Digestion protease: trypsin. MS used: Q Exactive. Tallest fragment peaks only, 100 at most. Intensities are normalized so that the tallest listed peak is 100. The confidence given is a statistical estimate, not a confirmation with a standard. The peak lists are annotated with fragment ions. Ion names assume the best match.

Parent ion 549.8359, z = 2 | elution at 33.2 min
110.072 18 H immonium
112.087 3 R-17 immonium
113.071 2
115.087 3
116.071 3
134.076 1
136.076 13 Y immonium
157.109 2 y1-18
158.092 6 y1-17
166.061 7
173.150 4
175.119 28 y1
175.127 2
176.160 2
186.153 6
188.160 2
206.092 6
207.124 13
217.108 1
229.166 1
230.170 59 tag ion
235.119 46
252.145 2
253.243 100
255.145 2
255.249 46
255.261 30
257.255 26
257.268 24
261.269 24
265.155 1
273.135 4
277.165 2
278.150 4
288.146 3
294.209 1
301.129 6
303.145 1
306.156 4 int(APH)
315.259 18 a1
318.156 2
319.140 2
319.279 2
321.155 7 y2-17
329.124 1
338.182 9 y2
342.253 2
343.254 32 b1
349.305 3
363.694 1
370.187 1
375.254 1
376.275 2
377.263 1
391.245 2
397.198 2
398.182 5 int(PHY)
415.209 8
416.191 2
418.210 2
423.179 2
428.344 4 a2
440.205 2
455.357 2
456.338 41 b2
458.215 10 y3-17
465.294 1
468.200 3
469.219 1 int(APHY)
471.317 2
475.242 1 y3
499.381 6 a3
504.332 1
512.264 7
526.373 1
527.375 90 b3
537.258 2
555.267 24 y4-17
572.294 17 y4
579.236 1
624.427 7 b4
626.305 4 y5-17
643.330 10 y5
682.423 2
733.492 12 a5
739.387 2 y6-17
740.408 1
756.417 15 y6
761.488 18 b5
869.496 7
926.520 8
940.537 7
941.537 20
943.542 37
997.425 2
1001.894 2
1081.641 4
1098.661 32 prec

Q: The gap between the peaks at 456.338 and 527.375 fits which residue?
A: gap=71.037; residue=alanine (A); residue mass=71.037

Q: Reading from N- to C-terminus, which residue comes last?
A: Arginine, written R.

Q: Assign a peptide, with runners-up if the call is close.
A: [TMT6plex]-LLAPHYR
Confidence: near certain
Other contenders: none in contention

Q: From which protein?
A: Seed linoleate 9S-lipoxygenase-2 (LOX1.2, P14856, Pisum sativum), residues 552 to 558; it is shared, with other genes numbering 2.

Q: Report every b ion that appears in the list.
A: b1, b2, b3, b4 and b5.

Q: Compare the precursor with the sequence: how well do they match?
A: The calculated m/z equals 549.8347; accordingly, the error equals +2.2 ppm.